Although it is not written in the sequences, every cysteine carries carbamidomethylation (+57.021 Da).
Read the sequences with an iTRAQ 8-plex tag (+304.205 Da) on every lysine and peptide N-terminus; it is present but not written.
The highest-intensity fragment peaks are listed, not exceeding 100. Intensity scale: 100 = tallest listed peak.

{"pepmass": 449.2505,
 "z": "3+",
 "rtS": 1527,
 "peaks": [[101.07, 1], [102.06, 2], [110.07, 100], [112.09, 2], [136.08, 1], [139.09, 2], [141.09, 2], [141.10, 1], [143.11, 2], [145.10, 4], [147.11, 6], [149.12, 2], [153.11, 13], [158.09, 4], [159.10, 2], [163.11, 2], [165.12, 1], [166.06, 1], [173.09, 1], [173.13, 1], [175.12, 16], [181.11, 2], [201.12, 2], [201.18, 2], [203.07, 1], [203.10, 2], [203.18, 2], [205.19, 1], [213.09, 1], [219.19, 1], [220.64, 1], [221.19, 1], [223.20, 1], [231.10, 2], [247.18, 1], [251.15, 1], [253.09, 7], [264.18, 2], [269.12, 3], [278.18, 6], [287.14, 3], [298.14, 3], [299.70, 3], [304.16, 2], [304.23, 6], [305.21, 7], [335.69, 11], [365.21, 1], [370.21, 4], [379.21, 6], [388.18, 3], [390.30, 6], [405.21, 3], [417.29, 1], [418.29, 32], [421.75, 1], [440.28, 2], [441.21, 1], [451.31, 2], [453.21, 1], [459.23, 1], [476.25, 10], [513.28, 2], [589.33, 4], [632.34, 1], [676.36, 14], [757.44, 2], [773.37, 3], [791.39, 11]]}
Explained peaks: {"y1": 175.12, "y2": 304.16, "y3": 405.21, "y4": 476.25, "y5": 589.33, "y6": 676.36, "y7": 791.39, "b1": 418.29, "b2++": 278.18, "b3++": 335.69, "b4++": 379.21, "y1-NH3": 158.09, "y2-NH3": 287.14, "y3-NH3": 388.18, "y4-NH3": 459.23, "y7-H2O": 773.37, "b4-H2O++": 370.21, "a1": 390.30, "internal AT": 173.09, "internal SL-CO": 173.13, "internal SL": 201.12, "internal DS": 203.07, "internal TE-CO": 203.10, "internal TE-H2O": 213.09, "internal TE": 231.10, "internal HD": 253.09, "internal HDSL": 453.21, "imm(E)": 102.06, "imm(H)": 110.07, "imm(R-NH3)": 112.09}
Match: LHDSLATER (99%)
Chemical formula: C50[13C]7H96N17[15N]O19
Calculated mass: 1344.7304 Da
Source protein: Signal peptidase complex subunit 2 (SPCS2, A0A452E4E8)
Residues: 227-235
Species: Capra hircus
Measured neutral mass: 1344.730 Da

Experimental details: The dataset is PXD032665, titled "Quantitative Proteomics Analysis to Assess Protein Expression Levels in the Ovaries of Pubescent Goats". Sample source (organism): Capra hircus. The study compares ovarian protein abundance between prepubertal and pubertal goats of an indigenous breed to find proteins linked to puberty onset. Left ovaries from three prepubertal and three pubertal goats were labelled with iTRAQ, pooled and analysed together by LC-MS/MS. Recorded for this sample: strain: Anhui white goat; material: ovary; itraq mix: prepubertal and pubertal ovaries. Proteins were subjected to digestion with trypsin. The data come from Q Exactive HF.